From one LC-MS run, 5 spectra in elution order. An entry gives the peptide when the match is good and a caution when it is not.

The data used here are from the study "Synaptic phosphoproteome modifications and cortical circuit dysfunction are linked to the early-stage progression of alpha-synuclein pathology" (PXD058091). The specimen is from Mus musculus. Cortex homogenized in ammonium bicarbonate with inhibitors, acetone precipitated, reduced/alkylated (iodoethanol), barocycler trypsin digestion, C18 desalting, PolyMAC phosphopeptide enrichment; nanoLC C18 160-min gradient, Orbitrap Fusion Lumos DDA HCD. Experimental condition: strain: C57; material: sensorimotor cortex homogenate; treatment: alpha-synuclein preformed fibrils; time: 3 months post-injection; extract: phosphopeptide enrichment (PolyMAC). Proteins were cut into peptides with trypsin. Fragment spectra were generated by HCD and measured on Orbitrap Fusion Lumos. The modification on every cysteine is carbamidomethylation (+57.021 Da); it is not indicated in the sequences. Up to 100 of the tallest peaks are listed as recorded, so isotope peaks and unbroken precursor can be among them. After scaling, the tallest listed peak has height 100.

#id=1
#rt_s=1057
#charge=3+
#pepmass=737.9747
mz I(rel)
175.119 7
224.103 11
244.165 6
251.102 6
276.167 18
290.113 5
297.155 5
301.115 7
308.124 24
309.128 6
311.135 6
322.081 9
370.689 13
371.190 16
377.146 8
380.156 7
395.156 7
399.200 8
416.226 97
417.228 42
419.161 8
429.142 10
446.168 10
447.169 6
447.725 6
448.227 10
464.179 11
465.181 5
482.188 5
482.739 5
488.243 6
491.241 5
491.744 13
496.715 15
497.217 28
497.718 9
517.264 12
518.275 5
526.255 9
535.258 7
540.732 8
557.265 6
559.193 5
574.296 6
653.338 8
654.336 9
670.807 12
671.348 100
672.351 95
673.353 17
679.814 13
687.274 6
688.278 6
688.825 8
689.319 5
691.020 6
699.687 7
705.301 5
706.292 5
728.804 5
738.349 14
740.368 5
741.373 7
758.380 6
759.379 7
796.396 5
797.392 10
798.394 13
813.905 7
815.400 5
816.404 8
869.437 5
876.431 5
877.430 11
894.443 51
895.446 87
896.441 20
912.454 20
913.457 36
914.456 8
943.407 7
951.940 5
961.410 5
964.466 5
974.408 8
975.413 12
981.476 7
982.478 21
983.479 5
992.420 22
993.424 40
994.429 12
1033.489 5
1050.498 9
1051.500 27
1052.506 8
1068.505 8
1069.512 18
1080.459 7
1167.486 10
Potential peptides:
1. S(+79.97)DGGHYHCSGIFRSPGPGSR selected as M+1 - 30%
Precursor neutral mass: 2210.902 Da (M+1 peak)
Annotated peaks: 175.119 (y(1)); 399.200 (y(4)-NH3); 416.226 (y(4)); 417.228 (y(4) isotope); 728.804 (b(13)-H3PO4++); 796.396 (y(8)-NH3); 797.392 (y(8)-NH3 isotope)

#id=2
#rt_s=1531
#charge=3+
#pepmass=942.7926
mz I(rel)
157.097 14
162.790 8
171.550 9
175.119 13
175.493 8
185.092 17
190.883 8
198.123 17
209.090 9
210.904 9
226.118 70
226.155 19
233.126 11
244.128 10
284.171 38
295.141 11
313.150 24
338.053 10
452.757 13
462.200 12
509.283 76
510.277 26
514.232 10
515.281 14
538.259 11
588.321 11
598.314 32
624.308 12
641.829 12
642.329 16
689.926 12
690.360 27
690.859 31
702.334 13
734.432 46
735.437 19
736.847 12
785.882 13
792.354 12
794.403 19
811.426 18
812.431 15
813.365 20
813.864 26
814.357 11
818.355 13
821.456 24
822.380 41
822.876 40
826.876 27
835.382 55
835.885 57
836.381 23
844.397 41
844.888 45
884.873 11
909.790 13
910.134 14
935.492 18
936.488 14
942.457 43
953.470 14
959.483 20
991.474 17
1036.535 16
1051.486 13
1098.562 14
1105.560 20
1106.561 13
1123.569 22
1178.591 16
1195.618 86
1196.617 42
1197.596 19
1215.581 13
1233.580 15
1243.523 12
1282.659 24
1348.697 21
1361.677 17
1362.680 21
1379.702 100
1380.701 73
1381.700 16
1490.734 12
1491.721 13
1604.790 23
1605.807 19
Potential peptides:
1. AVKDTLS(+79.97)NPQSPQPSPYNSPKPQHK selected as M+1 - 65%
2. AVKDTLSNPQS(+79.97)PQPSPYNSPKPQHK selected as M+1 - 20%
3. AVKDTLS(+79.97)NPQSPQ(+0.98)PSPYNSPKPQHK - 10%
Protein: E3 ubiquitin-protein ligase NEDD4-like (Nedd4l, Q8CFI0)
Species: Mus musculus
Precursor neutral mass: 2825.356 Da (M+1 peak)
Annotated peaks under the best match: 157.097 (int(SP-CO)); 185.092 (int(SP)); 198.123 (int(PQ-CO)); 226.118 (int(PQ)); 226.155 (int(PK)); 244.128 (int(KD)); 284.171 (y(2)); 295.141 (int(PQS-H2O)); 313.150 (int(PQS)); 462.200 (int(SPYN)); 509.283 (y(4)); 515.281 (b(5)); 538.259 (int(PQSPQ)); 588.321 (int(PKPQH)); 598.314 (y(10)++); 641.829 (y(11)++); 642.329 (y(11)++ isotope); 690.360 (y(12)++); 690.859 (y(12)++ isotope); 734.432 (y(6)); 735.437 (y(6) isotope); 794.403 (y(14)-NH3++); 811.426 (b(8)-H3PO4); 812.431 (b(8)-H3PO4 isotope); 821.456 (y(7)); 909.790 (p-H3PO4+++); 935.492 (y(8)); 936.488 (y(8) isotope); 942.457 (p+++); 1036.535 (b(10)-H3PO4); 1098.562 (y(9)); 1123.569 (b(11)-H3PO4); 1178.591 (y(10)-NH3); 1195.618 (y(10)); 1196.617 (y(10) isotope); 1282.659 (y(11)); 1348.697 (b(13)-H3PO4); 1361.677 (y(12)-H2O); 1362.680 (y(12)-NH3); 1379.702 (y(12)); 1380.701 (y(12) isotope); 1381.700 (y(12) 2nd isotope); 1490.734 (y(13)-NH3); 1604.790 (y(14)); 1605.807 (y(14) isotope)

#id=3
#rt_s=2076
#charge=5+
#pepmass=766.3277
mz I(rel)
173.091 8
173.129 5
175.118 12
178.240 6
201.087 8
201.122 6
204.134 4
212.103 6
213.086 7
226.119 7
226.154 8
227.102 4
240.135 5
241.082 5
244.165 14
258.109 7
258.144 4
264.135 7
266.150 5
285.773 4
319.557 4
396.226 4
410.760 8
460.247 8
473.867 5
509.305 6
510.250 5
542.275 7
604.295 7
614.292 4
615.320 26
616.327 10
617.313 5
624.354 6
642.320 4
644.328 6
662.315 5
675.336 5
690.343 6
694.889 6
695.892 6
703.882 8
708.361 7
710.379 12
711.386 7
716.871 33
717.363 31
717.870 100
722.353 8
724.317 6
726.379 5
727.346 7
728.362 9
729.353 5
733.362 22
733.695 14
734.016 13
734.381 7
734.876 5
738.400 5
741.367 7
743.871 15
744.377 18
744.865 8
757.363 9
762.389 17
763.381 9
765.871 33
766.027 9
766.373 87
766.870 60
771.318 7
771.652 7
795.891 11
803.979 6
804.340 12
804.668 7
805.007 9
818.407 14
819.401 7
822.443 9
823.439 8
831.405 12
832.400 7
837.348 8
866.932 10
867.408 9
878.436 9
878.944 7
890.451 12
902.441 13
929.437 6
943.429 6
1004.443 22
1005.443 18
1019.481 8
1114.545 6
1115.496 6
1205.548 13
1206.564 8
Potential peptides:
1. RVNSSAFQEADIVS(+79.97)SKDSGHGDSEQGDSDHDVTNR selected as M+1 - 40%
2. RVNSSAFQEADIVSS(+79.97)KDSGHGDSEQGDSDHDVTNR selected as M+1 - 20%
3. RVNSSAFQEADIVSSKDS(+79.97)GHGDSEQGDSDHDVTNR selected as M+1 - 15%
4. RVNSSAFQEADIVSSKDSGHGDS(+79.97)EQGDSDHDVTNR selected as M+1 - 10%
Precursor neutral mass: 3826.602 Da (M+1 peak)
Annotated peaks under the best match: 175.118 (y(1)); 264.135 (b(5)-NH3++); 510.250 (b(9)++); 604.295 (y(5)); 615.320 (b(6)); 616.327 (b(6) isotope); 741.367 (y(6)); 743.871 (b(14)-H3PO4++); 744.377 (b(7)-H2O); 762.389 (b(7)); 803.979 (y(22)+++); 890.451 (b(8)); 943.429 (y(8)); 1019.481 (b(9)); 1205.548 (b(11))

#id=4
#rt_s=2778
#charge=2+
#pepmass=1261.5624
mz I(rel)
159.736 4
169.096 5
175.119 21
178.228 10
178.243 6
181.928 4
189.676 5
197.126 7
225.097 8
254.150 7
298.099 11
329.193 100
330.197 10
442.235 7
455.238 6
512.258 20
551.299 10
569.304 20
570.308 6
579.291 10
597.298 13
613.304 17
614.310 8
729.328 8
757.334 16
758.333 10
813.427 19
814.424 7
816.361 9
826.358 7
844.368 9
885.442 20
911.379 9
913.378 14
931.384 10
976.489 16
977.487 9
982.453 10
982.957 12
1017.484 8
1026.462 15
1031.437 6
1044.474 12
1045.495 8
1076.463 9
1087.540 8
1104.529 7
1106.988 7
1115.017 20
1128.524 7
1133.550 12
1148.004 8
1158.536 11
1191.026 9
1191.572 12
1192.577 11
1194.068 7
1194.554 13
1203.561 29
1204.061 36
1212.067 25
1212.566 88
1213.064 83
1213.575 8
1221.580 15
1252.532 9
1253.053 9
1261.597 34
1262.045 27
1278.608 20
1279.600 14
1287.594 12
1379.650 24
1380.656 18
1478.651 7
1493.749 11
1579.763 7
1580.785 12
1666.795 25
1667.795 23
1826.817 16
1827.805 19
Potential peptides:
1. GTLTSHCSSLTSSQYSLTGGS(+79.97)PGR selected as M+1 - 99%
Elemental formula: C99H162N31O42PS
Calculated mass: 2520.0952 Da
Protein: Leucine rich adaptor protein 1 (Lurap1, Q9D6I9)
Species: Mus musculus
Precursor neutral mass: 2521.110 Da (M+1 peak)
Residues whose order the peaks leave open: G1-S5, T11-S21, P22-G23
Annotated peaks: 175.119 (y(1)); 225.097 (int(SH)); 254.150 (b(3)-H2O); 298.099 (int(HC)); 329.193 (y(3)); 330.197 (y(3) isotope); 442.235 (b(5)-H2O); 455.238 (y(5)-H3PO4); 512.258 (y(6)-H3PO4); 569.304 (a(6)); 570.308 (a(6) isotope); 579.291 (b(6)-H2O); 597.298 (b(6)); 613.304 (y(7)-H3PO4); 614.310 (y(7)-H3PO4 isotope); 757.334 (b(7)); 758.333 (b(7) isotope); 813.427 (y(9)-H3PO4); 814.424 (y(9)-H3PO4 isotope); 816.361 (a(8)); 826.358 (b(8)-H2O); 844.368 (b(8)); 913.378 (b(9)-H2O); 931.384 (b(9)); 976.489 (y(10)-H3PO4); 977.487 (y(10)-H3PO4 isotope); 982.453 (y(19)-H3PO4++); 982.957 (y(19)-H3PO4++ isotope); 1026.462 (b(10)-H2O); 1031.437 (y(19)++); 1044.474 (b(10)); 1104.529 (y(11)-H3PO4); 1191.572 (y(12)-H3PO4); 1192.577 (y(12)-H3PO4 isotope); 1212.067 (p-H3PO4++); 1212.566 (p-H3PO4++ isotope); 1213.064 (p-H3PO4++ 2nd isotope); 1213.575 (p-H3PO4++ 3rd isotope); 1252.532 (p-NH3++); 1278.608 (y(13)-H3PO4); 1379.650 (y(14)-H3PO4); 1380.656 (y(14)-H3PO4 isotope); 1579.763 (y(16)-H3PO4); 1666.795 (y(17)-H3PO4); 1667.795 (y(17)-H3PO4 isotope); 1826.817 (y(18)-H3PO4); 1827.805 (y(18)-H3PO4 isotope)

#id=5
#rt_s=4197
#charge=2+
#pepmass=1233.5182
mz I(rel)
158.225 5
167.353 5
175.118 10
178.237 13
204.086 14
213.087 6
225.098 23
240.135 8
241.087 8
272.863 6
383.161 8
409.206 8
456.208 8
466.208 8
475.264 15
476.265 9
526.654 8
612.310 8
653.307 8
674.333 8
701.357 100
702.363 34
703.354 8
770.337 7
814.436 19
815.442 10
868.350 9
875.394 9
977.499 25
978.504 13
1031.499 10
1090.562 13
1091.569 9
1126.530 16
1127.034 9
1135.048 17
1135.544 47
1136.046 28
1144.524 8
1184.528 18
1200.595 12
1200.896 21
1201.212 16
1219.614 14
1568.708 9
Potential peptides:
1. HSSATES(+79.97)ADS(+79.97)IEIYIPEAQTR selected as M+1 - 35%
2. HSSAT(+79.97)ESADS(+79.97)IEIYIPEAQTR selected as M+1 - 30%
3. HSS(+79.97)ATESADS(+79.97)IEIYIPEAQTR selected as M+1 - 10%
4. HSSAT(+79.97)ES(+79.97)ADSIEIYIPEAQTR selected as M+1 - 5%
Protein: Disks large-associated protein 3 (Dlgap3, Q6PFD5)
Species: Mus musculus
Precursor neutral mass: 2465.022 Da (M+1 peak)
Annotated peaks under the best match: 175.118 (y(1)); 225.098 (b(2)); 383.161 (b(4)); 466.208 (b(5)-H2O); 475.264 (y(4)); 476.265 (y(4) isotope); 701.357 (y(6)); 702.363 (y(6) isotope); 814.436 (y(7)); 815.442 (y(7) isotope); 868.350 (b(9)-H3PO4); 977.499 (y(8)); 978.504 (y(8) isotope); 1090.562 (y(9)); 1091.569 (y(9) isotope); 1219.614 (y(10))